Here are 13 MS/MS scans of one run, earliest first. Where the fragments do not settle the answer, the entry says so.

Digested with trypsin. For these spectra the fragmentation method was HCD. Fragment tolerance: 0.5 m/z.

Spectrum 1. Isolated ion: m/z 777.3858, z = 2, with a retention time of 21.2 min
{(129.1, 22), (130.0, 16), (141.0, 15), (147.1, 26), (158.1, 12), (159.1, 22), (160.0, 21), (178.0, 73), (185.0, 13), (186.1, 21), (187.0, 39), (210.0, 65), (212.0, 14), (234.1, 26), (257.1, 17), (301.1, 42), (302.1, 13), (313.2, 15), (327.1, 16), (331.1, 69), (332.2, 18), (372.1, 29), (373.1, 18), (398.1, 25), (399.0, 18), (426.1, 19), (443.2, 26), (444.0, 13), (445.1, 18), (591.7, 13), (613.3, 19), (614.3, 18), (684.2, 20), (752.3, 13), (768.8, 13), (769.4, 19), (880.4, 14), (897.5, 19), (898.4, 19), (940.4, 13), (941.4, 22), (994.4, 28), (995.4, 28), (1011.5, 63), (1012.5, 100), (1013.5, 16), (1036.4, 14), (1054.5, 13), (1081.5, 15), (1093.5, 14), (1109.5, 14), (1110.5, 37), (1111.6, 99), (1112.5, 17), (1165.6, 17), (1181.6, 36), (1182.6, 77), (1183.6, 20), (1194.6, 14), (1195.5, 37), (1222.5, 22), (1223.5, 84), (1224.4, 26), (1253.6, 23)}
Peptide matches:
1. GENAAVN[+0.9840]QRPANPSK (moderate)
2. GENAAVNQ[+0.9840]RPANPSK (very low)
Same sequence; the site is what is uncertain.
Peak identities for the first candidate: 129.1 y1-H2O | 147.1 y1 | 159.1 a2 | 187.0 b2 | 234.1 y2 | 301.1 b3 | 313.2 y3-H2O | 331.1 y3 | 372.1 b4 | 426.1 b5-NH3 | 443.2 b5 | 445.1 y4 | 591.7 y11++ | 613.3 y6 | 684.2 y13++ | 752.3 y7-NH3 | 769.4 y7 | 880.4 y8-NH3 | 897.5 y8 | 941.4 b9 | 994.4 y9-H2O | 1012.5 y9 | 1013.5 y9 13C | 1081.5 a11 | 1093.5 y10-H2O | 1109.5 b11 | 1111.6 y10 | 1112.5 y10 13C | 1165.6 y11-NH3 | 1182.6 y11 | 1183.6 y11 13C | 1223.5 b12 | 1224.4 b12 13C | 1253.6 y12

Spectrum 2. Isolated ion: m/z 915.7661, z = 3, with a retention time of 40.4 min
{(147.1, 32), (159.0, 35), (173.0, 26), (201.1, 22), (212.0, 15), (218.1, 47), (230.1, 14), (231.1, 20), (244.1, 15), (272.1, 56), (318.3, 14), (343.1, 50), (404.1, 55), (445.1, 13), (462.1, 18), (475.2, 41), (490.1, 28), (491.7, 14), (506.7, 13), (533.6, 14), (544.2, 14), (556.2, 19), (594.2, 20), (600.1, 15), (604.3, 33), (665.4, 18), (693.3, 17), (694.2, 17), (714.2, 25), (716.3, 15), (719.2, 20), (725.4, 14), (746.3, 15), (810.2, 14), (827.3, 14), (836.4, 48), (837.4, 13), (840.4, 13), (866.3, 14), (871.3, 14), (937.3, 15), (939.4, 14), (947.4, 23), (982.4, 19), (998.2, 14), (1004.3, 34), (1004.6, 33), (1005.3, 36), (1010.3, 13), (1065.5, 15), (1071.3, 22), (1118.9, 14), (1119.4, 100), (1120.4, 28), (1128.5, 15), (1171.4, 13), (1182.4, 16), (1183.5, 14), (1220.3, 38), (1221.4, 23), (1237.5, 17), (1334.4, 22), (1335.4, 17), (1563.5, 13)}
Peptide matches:
1. GDVAFVKHQTVTQNTN[+0.9840]GNNDEAWAK (high)
Peak identities: 147.1 y1 | 159.0 immonium W | 173.0 b2 | 201.1 y2-NH3 | 218.1 y2 | 244.1 a3 | 272.1 b3 | 343.1 b4 | 404.1 y3 | 475.2 y4 | 490.1 b5 | 491.7 b9++ | 604.3 y5 | 719.2 y6 | 836.4 b8-H2O | 871.3 b16++ | 937.3 y17-H2O++ | 947.4 y8 | 982.4 b9 | 1004.3 y9 | 1065.5 b10-H2O | 1071.3 b20++ | 1119.4 y10 | 1120.4 y10 13C | 1128.5 y20++ | 1171.4 b22++ | 1220.3 y11 | 1221.4 y11 13C | 1237.5 y22++ | 1334.4 y12 | 1335.4 y12 13C | 1563.5 y14

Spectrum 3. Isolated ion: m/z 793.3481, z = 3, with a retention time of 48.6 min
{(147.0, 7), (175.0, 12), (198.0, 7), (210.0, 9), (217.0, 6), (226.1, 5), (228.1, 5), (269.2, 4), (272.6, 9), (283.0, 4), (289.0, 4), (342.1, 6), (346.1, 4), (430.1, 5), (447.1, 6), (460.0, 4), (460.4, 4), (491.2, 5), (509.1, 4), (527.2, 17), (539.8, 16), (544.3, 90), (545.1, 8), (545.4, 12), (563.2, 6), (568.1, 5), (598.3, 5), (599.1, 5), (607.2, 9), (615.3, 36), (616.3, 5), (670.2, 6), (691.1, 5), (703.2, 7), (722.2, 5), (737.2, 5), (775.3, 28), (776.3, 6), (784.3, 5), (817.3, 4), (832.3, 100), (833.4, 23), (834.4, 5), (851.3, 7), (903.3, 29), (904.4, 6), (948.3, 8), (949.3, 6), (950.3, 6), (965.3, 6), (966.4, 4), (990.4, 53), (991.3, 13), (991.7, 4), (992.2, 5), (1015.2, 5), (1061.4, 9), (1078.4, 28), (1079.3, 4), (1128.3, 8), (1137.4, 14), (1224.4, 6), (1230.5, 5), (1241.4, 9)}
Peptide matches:
1. INNC[+57.0215]K[+57.0215]FDEYFSAGC[+57.0215]APGSQR (low)
2. INNC[+57.0215]KFD[+57.0215]EYFSAGC[+57.0215]APGSQR (very low)
3. [+57.0215]-INNC[+57.0215]KFDEYFSAGC[+57.0215]APGSQR (very low)
Same sequence; the site is what is uncertain.
Peak identities for the first candidate: 175.0 y1 | 210.0 b2-H2O | 228.1 b2 | 272.6 y5++ | 342.1 b3 | 430.1 y4-NH3 | 447.1 y4 | 527.2 y5-NH3 | 539.8 b8++ | 544.3 y5 | 545.1 y5 13C | 598.3 y6-NH3 | 615.3 y6 | 616.3 y6 13C | 670.2 b5-NH3 | 775.3 y7 | 776.3 y7 13C | 817.3 b6-NH3 | 832.3 y8 | 833.4 y8 13C | 903.3 y9 | 904.4 y9 13C | 990.4 y10 | 991.3 y10 13C | 1061.4 b8-NH3 | 1078.4 b8 | 1079.3 b8 13C | 1137.4 y11 | 1224.4 b9-NH3 | 1241.4 b9

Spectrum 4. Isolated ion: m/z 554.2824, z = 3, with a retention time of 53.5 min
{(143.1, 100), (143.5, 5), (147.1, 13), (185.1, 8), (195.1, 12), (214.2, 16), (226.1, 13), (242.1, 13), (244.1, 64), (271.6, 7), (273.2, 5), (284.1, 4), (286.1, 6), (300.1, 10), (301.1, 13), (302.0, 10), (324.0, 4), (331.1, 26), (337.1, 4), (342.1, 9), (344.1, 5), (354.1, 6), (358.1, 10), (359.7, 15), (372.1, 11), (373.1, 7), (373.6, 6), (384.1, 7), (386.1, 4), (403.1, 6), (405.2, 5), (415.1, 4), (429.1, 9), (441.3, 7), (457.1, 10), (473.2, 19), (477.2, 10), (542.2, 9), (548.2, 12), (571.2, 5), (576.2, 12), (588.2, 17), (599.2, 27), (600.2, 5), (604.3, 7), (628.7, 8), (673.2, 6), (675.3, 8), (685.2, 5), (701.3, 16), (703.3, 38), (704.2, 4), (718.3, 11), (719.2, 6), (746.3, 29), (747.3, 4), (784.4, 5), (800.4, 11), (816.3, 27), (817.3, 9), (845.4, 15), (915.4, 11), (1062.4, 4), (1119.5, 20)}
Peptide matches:
1. [+57.0215]-IAYHGFVLDDAASPK (moderate)
Peak identities: 143.1 a1 | 147.1 y1 | 214.2 a2 | 226.1 y2-H2O | 242.1 b2 | 244.1 y2 | 271.6 b4++ | 300.1 b5++ | 331.1 y3 | 373.6 b6++ | 384.1 y4-H2O | 405.2 b3 | 473.2 y5 | 542.2 b4 | 548.2 parent-H2O+++ | 588.2 y6 | 599.2 b5 | 600.2 b5 13C | 628.7 y12++ | 703.3 y7 | 704.2 y7 13C | 718.3 a6 | 746.3 b6 or y14++ | 816.3 y8 | 817.3 y8 13C | 845.4 b7 | 915.4 y9 | 1062.4 y10 | 1119.5 y11

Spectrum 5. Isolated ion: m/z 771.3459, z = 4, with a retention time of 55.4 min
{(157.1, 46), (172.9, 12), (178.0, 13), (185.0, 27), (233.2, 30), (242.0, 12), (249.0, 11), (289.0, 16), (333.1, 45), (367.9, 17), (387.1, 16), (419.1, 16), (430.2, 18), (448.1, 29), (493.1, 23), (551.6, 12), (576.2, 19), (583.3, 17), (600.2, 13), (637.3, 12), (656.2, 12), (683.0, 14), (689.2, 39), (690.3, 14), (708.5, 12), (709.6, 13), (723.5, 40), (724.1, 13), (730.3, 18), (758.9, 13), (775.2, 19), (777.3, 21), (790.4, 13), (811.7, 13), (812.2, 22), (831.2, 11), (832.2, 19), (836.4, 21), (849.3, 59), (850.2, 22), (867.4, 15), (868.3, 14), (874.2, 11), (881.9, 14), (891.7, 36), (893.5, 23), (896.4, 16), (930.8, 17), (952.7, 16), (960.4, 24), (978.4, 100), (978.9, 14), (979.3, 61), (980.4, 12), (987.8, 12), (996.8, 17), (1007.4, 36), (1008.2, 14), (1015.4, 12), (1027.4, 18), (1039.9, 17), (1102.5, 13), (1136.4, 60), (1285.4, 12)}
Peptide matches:
1. LALDVAH[+57.0215]IHEEC[+57.0215]C[+57.0215]QGNSLEC[+57.0215]LQDGEK (very low)
2. LALDVAHIH[+57.0215]EEC[+57.0215]C[+57.0215]QGNSLEC[+57.0215]LQDGEK (very low)
3. LALD[+57.0215]VAHIHEEC[+57.0215]C[+57.0215]QGNSLEC[+57.0215]LQDGEK (very low)
4. [+57.0215]-LALDVAHIHEEC[+57.0215]C[+57.0215]QGNSLEC[+57.0215]LQDGEK (very low)
Same sequence; the site is what is uncertain.
Peak identities for the first candidate: 157.1 a2 | 185.0 b2 | 333.1 y3 | 448.1 y4 | 576.2 y5 | 583.3 b6 | 689.2 y6 | 690.3 y6 13C | 723.5 b12++ | 730.3 y13-H2O++ | 777.3 b7 | 832.2 y7-NH3 | 849.3 y7 | 850.2 y7 13C | 867.4 b14++ | 896.4 b15++ | 952.7 b16++ | 978.4 y8 | 996.8 b17++ | 1027.4 b9

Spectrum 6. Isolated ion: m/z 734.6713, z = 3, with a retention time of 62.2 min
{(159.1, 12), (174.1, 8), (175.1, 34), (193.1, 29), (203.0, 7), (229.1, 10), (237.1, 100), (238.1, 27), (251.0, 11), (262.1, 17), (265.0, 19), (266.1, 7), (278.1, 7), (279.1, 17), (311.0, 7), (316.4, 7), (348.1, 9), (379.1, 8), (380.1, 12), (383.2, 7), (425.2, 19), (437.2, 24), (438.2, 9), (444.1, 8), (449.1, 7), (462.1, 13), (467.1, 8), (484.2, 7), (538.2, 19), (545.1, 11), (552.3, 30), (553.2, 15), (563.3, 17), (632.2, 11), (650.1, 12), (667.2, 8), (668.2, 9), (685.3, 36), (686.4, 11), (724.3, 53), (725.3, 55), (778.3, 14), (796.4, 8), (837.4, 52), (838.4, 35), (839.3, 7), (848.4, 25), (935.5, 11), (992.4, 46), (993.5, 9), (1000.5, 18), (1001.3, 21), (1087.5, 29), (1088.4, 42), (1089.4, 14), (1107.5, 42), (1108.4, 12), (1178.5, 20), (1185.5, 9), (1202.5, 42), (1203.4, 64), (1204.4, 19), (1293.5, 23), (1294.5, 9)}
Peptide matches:
1. [+57.0215]-YGTTTSQLDADGSYFLYSR (moderate)
Peak identities: 175.1 y1 | 193.1 a1 | 262.1 y2 | 278.1 b2 | 379.1 b3 | 425.2 y3 | 462.1 b4-H2O | 538.2 y4 | 563.3 b5-H2O | 667.2 y5-H2O | 668.2 b6 | 685.3 y5 | 686.4 y5 13C | 778.3 b7-H2O | 796.4 b7 | 848.4 y6 | 935.5 y7 | 992.4 y8 | 993.5 y8 13C | 1107.5 y9 | 1108.4 y9 13C | 1178.5 y10 | 1293.5 y11 | 1294.5 y11 13C

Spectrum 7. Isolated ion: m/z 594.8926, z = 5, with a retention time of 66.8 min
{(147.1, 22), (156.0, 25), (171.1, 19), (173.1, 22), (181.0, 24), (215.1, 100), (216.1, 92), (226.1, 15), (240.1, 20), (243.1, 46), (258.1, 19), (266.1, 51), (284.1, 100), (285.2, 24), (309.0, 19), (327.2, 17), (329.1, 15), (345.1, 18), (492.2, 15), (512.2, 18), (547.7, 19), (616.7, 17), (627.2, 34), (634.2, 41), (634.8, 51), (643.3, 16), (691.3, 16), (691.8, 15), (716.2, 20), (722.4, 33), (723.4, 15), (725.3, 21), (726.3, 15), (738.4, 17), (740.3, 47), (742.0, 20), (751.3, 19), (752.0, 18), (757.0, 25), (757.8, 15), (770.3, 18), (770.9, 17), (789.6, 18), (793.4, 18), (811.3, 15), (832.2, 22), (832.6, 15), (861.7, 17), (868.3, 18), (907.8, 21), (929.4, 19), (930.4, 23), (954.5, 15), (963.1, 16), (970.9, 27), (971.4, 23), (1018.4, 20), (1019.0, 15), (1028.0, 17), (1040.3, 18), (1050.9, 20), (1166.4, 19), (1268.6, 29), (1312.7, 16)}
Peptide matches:
1. IESQENSKLSQ[+0.9840]EFHSLEDKLDLDHK (low)
2. IESQEN[+0.9840]SKLSQEFHSLEDKLDLDHK (very low)
3. IESQ[+0.9840]ENSKLSQEFHSLEDKLDLDHK (very low)
Same sequence; the site is what is uncertain.
Peak identities for the first candidate: 147.1 y1 | 215.1 a2 | 243.1 b2 | 266.1 y2-H2O | 284.1 y2 | 492.2 y8++ | 512.2 y4 | 627.2 y5 | 722.4 y6-H2O or y18-H2O+++ | 725.3 y12++ | 740.3 y6 | 770.3 b7-H2O | 868.3 y7 | 930.4 b16++ | 971.4 y16++ | 1019.0 y17-H2O++ | 1028.0 y17++ | 1312.7 y11

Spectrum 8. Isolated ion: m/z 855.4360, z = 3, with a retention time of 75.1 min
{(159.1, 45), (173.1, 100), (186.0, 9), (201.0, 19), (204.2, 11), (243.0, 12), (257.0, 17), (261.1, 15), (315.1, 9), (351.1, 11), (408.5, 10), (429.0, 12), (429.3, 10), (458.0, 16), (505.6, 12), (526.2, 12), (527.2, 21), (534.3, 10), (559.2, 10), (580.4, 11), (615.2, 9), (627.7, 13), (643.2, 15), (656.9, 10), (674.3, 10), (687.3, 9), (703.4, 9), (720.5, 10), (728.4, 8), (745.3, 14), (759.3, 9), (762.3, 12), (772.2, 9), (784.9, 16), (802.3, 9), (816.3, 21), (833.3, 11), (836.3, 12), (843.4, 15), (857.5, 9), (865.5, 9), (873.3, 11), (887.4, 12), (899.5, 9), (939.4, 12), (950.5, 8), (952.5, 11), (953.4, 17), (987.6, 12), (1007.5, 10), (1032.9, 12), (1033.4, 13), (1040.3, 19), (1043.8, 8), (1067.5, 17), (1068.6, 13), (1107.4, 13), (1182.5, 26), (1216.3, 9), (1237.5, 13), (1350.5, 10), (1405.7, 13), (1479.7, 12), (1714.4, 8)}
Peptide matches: unidentified

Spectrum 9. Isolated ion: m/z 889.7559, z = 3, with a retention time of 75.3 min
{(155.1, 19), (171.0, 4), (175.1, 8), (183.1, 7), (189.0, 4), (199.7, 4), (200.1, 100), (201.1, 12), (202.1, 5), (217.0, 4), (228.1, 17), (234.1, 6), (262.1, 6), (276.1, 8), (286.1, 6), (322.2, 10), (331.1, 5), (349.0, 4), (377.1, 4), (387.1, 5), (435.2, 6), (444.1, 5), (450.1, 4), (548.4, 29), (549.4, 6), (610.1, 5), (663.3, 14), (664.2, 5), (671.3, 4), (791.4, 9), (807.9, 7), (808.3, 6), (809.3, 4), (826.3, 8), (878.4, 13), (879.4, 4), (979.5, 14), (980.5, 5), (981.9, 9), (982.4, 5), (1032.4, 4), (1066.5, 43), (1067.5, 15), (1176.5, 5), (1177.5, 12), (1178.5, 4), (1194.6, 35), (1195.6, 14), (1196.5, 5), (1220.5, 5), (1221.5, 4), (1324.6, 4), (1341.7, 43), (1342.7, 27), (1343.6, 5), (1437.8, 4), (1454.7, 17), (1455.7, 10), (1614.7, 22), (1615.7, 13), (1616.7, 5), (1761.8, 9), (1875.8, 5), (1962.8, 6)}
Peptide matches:
1. [+57.0215]-AVTDC[+57.0215]TSNFC[+57.0215]LFQSTSKDLLFR (low)
Peak identities: 175.1 y1 | 200.1 a2 | 228.1 b2 | 322.2 y2 | 435.2 y3 | 444.1 b4 | 548.4 y4 | 549.4 y4 13C | 663.3 y5 | 664.2 y5 13C | 671.3 y11++ | 791.4 y6 | 807.9 y13++ | 878.4 y7 | 879.4 y7 13C | 979.5 y8 | 980.5 y8 13C | 981.9 y16++ | 1032.4 y17++ | 1066.5 y9 | 1067.5 y9 13C | 1176.5 y10-H2O | 1177.5 y10-NH3 | 1178.5 y10-NH3 13C | 1194.6 y10 | 1195.6 y10 13C | 1220.5 y20++ | 1324.6 y11-NH3 | 1341.7 y11 | 1342.7 y11 13C | 1437.8 y12-NH3 | 1454.7 y12 | 1455.7 y12 13C | 1614.7 y13 | 1615.7 y13 13C | 1761.8 y14 | 1875.8 y15 | 1962.8 y16

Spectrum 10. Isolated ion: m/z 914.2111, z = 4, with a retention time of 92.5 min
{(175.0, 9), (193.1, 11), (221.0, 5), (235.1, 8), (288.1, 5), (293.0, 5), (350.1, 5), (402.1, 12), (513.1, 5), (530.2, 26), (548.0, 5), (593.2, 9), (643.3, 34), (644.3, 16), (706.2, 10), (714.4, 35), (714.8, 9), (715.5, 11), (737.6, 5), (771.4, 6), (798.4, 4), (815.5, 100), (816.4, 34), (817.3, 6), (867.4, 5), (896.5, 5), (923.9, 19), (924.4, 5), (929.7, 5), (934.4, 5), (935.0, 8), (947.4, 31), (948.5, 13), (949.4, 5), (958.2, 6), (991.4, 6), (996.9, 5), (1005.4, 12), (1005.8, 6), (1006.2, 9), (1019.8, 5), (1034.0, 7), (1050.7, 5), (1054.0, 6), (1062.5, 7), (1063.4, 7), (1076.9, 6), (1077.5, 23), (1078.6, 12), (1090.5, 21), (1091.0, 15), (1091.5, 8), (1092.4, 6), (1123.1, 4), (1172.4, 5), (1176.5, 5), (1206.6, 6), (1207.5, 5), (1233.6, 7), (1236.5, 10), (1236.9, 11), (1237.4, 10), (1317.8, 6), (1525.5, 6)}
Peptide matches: not identified

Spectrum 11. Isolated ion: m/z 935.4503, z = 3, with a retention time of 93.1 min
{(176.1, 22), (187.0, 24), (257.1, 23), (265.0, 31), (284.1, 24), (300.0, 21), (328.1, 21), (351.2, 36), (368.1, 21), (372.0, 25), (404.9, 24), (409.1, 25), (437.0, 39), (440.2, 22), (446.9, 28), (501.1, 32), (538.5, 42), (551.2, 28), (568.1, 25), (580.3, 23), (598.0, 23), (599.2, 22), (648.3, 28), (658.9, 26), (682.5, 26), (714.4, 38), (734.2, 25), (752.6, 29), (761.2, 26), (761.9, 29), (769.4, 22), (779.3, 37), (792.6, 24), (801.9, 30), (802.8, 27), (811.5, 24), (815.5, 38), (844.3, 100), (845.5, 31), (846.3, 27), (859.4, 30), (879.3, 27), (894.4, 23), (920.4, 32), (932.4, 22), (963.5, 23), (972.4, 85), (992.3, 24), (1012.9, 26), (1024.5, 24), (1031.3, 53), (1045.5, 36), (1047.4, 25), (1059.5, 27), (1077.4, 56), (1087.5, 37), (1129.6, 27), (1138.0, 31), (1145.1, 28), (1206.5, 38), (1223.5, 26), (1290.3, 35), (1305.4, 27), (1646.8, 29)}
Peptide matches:
1. C[+39.9949]EVEAPGPVHVFWLLDGAPVQDTER (low)
Peak identities: 372.0 b3 | 501.1 b4 | 580.3 b11++ | 648.3 y5 | 844.3 y7 | 845.5 y7 13C | 859.4 b15++ | 894.4 a9 | 972.4 y9 | 1059.5 b10 | 1087.5 y10 | 1305.4 b12 | 1646.8 y14

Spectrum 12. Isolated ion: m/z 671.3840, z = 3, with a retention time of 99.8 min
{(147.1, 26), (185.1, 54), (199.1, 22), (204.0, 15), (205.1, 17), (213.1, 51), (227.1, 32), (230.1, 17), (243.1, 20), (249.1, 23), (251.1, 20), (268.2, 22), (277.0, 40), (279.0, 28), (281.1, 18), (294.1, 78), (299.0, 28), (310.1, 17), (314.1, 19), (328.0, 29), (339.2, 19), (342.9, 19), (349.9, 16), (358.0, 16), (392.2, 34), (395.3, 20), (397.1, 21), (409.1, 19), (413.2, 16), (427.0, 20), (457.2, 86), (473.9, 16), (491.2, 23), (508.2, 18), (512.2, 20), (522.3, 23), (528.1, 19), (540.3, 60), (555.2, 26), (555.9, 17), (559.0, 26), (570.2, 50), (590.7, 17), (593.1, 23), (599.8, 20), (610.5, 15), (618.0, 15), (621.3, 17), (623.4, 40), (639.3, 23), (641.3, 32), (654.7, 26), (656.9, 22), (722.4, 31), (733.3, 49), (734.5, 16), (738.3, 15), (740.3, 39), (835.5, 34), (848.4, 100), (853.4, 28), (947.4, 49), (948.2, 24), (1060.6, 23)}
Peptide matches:
1. VLTPETVLVLVN[+0.9840]YIYFK (very high)
Peak identities: 147.1 y1 | 185.1 a2 | 213.1 b2 | 294.1 y2 | 314.1 b3 | 457.2 y3 | 540.3 b5 | 570.2 y4 | 641.3 b6 | 722.4 b13++ or b7-H2O | 733.3 y5 | 734.5 y5 13C | 740.3 b7 | 848.4 y6 | 853.4 b8 | 947.4 y7 | 948.2 y7 13C | 1060.6 y8

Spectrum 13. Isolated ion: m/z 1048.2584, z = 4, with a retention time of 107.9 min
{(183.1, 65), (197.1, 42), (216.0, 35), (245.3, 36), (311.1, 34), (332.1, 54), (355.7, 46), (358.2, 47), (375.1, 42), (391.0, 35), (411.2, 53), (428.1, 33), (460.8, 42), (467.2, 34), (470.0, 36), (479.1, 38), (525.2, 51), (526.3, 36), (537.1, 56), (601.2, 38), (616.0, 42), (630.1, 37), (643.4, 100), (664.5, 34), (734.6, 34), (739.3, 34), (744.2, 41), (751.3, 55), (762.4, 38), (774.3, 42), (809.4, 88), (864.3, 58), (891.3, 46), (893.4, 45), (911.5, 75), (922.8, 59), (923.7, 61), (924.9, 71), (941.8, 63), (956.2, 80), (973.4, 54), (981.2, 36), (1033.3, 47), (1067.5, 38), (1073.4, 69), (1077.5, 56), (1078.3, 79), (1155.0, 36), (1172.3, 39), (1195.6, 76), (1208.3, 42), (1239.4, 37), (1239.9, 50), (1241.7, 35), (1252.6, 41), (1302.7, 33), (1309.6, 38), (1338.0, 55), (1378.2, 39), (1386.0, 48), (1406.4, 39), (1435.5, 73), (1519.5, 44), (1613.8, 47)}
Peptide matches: no confident match